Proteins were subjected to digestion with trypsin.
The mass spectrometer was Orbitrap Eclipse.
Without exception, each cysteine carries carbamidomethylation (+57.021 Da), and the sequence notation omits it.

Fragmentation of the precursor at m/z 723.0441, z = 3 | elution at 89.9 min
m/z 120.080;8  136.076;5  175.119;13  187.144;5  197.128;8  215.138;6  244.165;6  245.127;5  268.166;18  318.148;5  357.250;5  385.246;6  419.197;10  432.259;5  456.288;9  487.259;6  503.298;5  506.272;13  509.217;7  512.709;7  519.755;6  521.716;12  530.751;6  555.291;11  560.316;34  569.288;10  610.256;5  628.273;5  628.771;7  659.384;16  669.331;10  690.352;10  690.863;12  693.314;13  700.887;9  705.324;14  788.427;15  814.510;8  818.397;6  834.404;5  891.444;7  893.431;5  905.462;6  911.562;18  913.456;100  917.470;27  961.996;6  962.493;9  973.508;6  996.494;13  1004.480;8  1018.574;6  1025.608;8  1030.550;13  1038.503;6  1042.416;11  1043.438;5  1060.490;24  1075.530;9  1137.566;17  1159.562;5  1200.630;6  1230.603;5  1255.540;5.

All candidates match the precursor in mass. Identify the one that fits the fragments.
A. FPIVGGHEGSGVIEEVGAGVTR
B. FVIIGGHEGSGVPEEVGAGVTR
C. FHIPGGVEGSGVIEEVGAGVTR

Final answer: A, FPIVGGHEGSGVIEEVGAGVTR.

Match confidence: high, 99%
Explained peaks: Imm-F 120.080 | y1 175.119 | b2 245.127 | y4 432.259 | y5 503.298 | b11^2 519.755 | y6 560.316 | b12^2 569.288 | y7 659.384 | b14^2 690.352 | y8 788.427 | y17-H2O^2 818.397 | y19^2 905.462 | y9 917.470 | y20^2 961.996 | y20^2 13C 962.493 | y10 1030.550 | b11 1038.503 | b12 1137.566
Further peaks fit a co-eluting peptide: ITAVM[+15.9949]PFYPYAR (2+), giving b2 215.138 | b4 385.246 | y4 506.272 | y5 669.331 | y7 913.456 | y8 1060.490 | y9 1159.562 | y10 1230.603